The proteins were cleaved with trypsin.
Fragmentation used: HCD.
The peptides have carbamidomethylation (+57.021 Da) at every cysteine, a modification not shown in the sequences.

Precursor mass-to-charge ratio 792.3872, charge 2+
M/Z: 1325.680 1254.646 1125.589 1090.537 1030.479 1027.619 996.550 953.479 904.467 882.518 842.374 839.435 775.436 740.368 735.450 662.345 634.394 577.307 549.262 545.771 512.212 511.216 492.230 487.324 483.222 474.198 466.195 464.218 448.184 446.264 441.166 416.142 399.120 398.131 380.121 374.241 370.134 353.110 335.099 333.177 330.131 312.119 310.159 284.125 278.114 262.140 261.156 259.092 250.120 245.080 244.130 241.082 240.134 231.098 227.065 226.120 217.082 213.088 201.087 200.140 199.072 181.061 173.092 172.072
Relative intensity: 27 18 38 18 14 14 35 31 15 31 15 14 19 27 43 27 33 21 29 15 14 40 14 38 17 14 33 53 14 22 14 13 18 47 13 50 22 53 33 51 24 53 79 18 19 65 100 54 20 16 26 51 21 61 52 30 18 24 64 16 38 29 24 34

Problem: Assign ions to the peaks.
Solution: 231.098 = a2; 241.082 = b2-H2O; 244.130 = y2-NH3; 259.092 = b2; 261.156 = y2; 312.119 = b3-H2O; 330.131 = b3; 374.241 = y3; 441.166 = b4-H2O; 487.324 = y4; 634.394 = y5; 735.450 = y6; 882.518 = y7; 996.550 = y8; 1125.589 = y9; 1254.646 = y10; 1325.680 = y11

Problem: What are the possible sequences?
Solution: EEAEENFTFLINK (0.99)

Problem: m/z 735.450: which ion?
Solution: m/z 735.450 = y6; the last 6 residues (TFLINK), charge 1+.

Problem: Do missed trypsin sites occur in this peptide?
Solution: Count: 0.

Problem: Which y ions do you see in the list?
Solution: y2, y3, y4, y5, y6, y7, y8, y9, y10 and y11.